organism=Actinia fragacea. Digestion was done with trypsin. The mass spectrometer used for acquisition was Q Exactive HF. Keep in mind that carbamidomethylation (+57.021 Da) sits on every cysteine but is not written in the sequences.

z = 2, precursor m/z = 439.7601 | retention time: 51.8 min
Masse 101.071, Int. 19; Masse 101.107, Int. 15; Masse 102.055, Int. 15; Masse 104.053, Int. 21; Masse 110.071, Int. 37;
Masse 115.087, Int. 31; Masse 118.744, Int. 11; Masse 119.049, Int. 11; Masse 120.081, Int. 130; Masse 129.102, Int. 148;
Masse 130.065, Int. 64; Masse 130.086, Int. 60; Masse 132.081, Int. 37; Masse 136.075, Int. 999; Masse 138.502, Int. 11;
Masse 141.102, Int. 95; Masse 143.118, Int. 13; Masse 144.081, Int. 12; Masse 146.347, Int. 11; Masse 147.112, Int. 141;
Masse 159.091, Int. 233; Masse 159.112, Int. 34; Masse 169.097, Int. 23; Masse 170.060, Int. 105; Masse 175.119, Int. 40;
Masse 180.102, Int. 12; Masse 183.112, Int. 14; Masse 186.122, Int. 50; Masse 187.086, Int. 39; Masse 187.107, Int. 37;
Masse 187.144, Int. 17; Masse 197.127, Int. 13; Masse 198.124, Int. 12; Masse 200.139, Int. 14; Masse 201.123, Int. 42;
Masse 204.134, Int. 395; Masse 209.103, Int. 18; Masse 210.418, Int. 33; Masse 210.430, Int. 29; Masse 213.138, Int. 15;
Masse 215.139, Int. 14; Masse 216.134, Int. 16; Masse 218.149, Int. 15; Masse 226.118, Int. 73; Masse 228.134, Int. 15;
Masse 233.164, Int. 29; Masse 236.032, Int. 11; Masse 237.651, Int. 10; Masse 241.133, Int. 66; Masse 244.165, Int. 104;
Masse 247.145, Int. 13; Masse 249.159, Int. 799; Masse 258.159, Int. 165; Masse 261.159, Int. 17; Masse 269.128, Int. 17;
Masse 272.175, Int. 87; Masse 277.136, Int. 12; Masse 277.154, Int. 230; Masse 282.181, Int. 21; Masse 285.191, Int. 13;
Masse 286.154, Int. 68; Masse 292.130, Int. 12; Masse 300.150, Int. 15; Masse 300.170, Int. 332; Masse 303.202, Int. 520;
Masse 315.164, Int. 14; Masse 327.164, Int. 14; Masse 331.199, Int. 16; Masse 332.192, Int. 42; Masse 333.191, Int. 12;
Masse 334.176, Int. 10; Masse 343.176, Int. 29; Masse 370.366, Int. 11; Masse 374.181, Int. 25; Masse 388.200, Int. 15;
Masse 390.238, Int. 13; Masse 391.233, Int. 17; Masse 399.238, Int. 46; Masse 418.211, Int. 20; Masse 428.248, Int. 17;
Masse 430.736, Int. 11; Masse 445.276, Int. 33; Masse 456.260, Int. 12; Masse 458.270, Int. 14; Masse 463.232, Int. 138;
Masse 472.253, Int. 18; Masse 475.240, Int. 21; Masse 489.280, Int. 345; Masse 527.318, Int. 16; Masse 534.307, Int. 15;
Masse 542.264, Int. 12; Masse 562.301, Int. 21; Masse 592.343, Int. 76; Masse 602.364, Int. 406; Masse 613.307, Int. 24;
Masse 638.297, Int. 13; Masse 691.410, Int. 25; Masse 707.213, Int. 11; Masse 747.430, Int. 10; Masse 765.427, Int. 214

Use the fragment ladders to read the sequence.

Charge 2+ and m/z 439.7601 put the neutral mass of the precursor at 877.506 Da.

Start at 19.018 (water plus a proton) and follow the y series from the C-terminus:
y1 147.112: +128.094 = K
y2 204.134: +57.022 = G
y3 303.202: +99.068 = V
y4 489.280: +186.078 = W
y5 602.364: +113.084 = L/I
y6 765.427: +163.063 = Y
From the final y ion to the whole peptide (MH+): 113.09 = L/I

b-ion ladder, read starting at the N-terminus, from a single proton (1.007):
b2 277.154: +276.147 = a gap that may be L/I + Y (this step gives no order)
b3 390.238: +113.084 = L/I

The peptide matched here is LYIWVGK; its mass is calculated as 877.506 Da. The ladders do not distinguish L from I.

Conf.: very high, 99%
Fragment ions: 101.107 imm K; 129.102 y_1-H2O; 130.086 y_1-NH3; 136.075 imm Y; 147.112 y_1; 159.091 imm W; 186.122 y_2-H2O; 187.107 y_2-NH3; 204.134 y_2; 249.159 a_2; 258.159 internal WV-CO; 272.175 internal IW-CO; 277.154 b_2; 285.191 y_3-H2O; 286.154 internal WV; 300.170 internal IW; 303.202 y_3; 343.176 internal WVG; 390.238 b_3; 399.238 internal IWV; 456.260 internal IWVG; 463.232 internal YIW; 472.253 y_4-NH3; 489.280 y_4; 562.301 internal YIWV; 602.364 y_5; 765.427 y_6